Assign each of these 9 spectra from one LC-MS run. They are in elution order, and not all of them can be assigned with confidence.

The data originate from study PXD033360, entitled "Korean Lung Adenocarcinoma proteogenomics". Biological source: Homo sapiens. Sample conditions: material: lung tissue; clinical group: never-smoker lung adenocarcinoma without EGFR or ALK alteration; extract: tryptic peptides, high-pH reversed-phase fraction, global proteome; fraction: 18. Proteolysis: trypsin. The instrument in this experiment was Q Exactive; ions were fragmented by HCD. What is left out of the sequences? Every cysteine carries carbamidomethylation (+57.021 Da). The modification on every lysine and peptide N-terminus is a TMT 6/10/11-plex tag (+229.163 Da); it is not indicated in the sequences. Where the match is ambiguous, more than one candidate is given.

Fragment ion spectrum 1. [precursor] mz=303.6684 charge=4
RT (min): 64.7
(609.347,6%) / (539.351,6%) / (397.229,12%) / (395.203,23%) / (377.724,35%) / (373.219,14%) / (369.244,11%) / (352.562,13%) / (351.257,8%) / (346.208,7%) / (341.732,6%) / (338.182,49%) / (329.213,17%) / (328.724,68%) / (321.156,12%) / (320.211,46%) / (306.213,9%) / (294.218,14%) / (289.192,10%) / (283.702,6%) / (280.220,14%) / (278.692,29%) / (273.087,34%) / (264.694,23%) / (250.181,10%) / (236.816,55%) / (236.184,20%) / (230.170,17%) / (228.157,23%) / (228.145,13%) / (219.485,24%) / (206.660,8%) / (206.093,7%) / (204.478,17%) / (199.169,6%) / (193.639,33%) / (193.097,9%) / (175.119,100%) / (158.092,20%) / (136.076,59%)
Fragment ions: {"y1": 175.12, "imm. Y": 136.08, "y2": 338.18, "b1^2+": 193.64, "y1-NH3": 158.09, "tag ion": 230.17, "y2-NH3": 321.16, "b2^2+": 250.18}
Peptide matches:
1) RIQSCYR: 40%
2) RLQSCYR: 25%
The sequence fits with Ile and with Leu.

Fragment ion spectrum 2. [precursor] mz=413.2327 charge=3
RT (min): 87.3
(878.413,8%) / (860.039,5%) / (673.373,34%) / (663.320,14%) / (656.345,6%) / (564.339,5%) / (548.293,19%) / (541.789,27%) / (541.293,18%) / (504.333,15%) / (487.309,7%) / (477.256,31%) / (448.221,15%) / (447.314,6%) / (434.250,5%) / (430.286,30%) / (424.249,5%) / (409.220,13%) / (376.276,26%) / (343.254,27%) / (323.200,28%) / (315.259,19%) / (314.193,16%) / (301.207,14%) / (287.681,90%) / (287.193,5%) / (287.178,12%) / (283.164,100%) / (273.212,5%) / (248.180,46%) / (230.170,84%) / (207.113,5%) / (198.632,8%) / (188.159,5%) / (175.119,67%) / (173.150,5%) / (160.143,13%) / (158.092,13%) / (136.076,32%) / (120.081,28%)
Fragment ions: {"y4^2+": 283.16, "tag ion": 230.17, "y1": 175.12, "b4": 673.37, "imm. Y": 136.08, "y3-NH3": 477.26, "b2": 430.29, "b1": 343.25, "a1": 315.26, "y4-NH3": 548.29, "y2-NH3": 314.19, "y7^2+": 448.22, "y5-NH3": 663.32, "y1-NH3": 158.09, "y7-NH3": 878.41, "b4-NH3": 656.35}
Peptide matches:
1) LSQDAYRR: 75%

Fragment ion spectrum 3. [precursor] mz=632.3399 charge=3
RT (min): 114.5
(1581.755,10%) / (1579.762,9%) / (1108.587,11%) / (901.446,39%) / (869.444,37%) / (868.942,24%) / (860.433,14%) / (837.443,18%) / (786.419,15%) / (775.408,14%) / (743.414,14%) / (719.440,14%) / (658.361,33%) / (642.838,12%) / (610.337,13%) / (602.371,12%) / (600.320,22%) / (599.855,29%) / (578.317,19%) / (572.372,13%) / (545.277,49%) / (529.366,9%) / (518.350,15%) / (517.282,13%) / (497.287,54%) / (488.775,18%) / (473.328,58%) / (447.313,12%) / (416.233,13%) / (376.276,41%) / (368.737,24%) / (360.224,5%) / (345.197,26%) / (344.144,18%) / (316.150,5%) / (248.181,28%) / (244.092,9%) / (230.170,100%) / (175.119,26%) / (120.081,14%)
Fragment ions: no assignments
Peptide matches: no reliable match

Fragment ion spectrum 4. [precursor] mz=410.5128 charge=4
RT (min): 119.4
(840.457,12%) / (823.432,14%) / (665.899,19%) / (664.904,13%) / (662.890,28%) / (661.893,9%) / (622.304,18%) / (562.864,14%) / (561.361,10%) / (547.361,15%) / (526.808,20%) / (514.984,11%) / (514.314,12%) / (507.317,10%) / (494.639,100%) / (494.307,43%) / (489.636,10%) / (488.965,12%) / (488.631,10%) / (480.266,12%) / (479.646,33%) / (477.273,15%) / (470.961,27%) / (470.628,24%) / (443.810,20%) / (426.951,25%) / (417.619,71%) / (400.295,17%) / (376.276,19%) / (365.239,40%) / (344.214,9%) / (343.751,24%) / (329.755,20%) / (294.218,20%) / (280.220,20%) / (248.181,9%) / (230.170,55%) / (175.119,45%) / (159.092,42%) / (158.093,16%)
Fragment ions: no assignments
Peptide matches: none found

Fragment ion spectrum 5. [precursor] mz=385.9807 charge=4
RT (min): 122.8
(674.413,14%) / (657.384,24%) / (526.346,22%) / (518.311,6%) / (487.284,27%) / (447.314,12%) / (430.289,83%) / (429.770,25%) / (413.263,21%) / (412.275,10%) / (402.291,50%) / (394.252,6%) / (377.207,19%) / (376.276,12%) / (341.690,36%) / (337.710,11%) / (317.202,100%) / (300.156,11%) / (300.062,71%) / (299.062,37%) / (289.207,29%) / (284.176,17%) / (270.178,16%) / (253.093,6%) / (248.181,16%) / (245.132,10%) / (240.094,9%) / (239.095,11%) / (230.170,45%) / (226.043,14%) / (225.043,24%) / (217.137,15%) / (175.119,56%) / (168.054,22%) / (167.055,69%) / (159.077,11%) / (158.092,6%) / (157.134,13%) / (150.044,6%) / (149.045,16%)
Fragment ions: no assignments
Peptide matches: unidentified

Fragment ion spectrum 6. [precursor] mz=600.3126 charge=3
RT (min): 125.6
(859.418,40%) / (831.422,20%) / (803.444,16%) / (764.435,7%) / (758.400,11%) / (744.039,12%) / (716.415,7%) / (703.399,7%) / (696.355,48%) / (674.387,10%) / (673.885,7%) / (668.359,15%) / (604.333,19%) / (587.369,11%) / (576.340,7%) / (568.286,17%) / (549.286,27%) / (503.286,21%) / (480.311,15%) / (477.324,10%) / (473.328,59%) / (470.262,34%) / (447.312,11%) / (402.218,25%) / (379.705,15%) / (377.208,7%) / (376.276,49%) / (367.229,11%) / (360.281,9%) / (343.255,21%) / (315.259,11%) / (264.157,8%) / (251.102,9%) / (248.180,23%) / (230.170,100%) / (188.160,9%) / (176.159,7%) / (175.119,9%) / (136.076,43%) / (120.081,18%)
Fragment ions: {"tag ion": 230.17, "y2": 473.33, "y1": 376.28, "b4": 696.36, "imm. Y": 136.08, "b5": 859.42, "b3": 549.29, "b2": 402.22, "a5": 831.42, "imm. F": 120.08, "y5": 803.44, "a4": 668.36, "y3": 587.37, "y4": 716.42}
Peptide matches:
1) GDFFYHSENPK: 98%
Mods: only the fixed ones; Elemental formula: C78[13C]8H121N17[15N]2O23; Share of listed intensity explained: 59%; Bond coverage: 9 of 10; Species: Homo sapiens; Order taken from the database: G1-D2

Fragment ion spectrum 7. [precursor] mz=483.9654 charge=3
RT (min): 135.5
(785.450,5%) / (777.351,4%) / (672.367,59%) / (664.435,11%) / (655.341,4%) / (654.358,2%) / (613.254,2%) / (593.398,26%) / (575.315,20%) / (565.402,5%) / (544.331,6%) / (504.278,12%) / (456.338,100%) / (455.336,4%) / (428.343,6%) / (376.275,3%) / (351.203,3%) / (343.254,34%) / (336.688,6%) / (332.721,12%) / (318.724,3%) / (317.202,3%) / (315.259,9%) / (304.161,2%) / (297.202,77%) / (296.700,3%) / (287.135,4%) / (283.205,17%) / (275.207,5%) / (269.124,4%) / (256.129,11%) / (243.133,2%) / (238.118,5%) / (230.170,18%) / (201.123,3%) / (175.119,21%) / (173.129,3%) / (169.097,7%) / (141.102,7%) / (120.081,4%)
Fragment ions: no assignments
Peptide matches: unknown

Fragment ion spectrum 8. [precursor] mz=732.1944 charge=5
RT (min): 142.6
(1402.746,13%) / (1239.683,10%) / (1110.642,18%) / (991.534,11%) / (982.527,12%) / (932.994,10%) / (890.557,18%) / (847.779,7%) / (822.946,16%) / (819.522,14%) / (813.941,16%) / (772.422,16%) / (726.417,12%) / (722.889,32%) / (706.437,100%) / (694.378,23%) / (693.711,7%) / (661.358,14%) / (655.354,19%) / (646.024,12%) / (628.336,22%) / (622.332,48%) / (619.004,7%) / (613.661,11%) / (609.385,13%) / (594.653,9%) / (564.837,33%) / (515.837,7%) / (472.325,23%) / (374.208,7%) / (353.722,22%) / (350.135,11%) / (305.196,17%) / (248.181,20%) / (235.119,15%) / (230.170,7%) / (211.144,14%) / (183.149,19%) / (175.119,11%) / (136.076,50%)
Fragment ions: no assignments
Peptide matches: no peptide assigned

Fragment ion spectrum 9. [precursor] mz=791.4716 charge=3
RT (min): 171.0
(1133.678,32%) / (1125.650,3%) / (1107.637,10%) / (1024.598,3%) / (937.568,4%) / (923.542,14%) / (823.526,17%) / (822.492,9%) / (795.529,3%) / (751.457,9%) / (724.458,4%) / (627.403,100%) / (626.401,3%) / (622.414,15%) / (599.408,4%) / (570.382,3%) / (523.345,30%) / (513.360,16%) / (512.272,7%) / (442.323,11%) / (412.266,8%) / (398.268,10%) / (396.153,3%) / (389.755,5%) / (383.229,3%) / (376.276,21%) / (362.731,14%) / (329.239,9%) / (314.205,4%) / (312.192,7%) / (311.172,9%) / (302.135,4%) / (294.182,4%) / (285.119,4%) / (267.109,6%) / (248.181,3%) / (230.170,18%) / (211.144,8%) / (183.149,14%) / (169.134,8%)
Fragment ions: no assignments
Peptide matches: no peptide assigned